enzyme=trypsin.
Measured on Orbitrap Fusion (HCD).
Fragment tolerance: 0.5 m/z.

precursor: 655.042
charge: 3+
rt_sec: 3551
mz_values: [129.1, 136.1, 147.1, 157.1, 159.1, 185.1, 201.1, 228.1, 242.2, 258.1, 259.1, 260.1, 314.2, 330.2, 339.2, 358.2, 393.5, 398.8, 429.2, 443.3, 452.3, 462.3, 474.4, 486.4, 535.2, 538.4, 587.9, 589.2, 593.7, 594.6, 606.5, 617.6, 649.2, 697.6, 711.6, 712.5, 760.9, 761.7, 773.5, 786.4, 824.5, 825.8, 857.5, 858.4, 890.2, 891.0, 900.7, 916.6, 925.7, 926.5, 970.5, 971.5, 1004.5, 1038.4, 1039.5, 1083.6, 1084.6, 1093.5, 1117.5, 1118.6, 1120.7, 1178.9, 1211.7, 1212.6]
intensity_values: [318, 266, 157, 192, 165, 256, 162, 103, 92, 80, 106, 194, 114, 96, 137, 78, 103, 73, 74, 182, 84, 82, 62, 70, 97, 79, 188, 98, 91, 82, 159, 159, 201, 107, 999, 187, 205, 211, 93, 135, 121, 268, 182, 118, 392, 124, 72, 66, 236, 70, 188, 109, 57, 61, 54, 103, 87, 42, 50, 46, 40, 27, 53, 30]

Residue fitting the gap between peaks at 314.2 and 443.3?
A residue mass of 129.0, that of glutamate (E), matches the observed gap of 129.1.

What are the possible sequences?
LAEEVPLKILAHNGFVGR
Est. probability: 0.99

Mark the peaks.
y5: 535.2
y7: 786.4
y8: 857.5
y8(2+): 429.2
y9: 970.5
y10: 1083.6
y11: 1211.7
y11(2+): 606.5
y13(2+): 711.6
y14(2+): 760.9
y15(2+): 825.8
y16(2+): 890.2
y16(3+): 593.7
y17(2+): 925.7
y17(3+): 617.6
b2: 185.1
b3: 314.2
b4: 443.3
b11(2+): 589.2
y17-H2O(2+): 916.6
a2 or y1-H2O: 157.1
y8 isotope: 858.4
y9 isotope: 971.5
y10 isotope: 1084.6
y11 isotope: 1212.6

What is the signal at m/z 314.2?
Ion: b3. m/z: 314.2. Corresponds to the first 3 residues (LAE), charge 1+.

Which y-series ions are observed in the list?
y5, y7, y8, y9, y10, y11, y13, y14, y15, y16 and y17.

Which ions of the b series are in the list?
b2, b3, b4 and b11.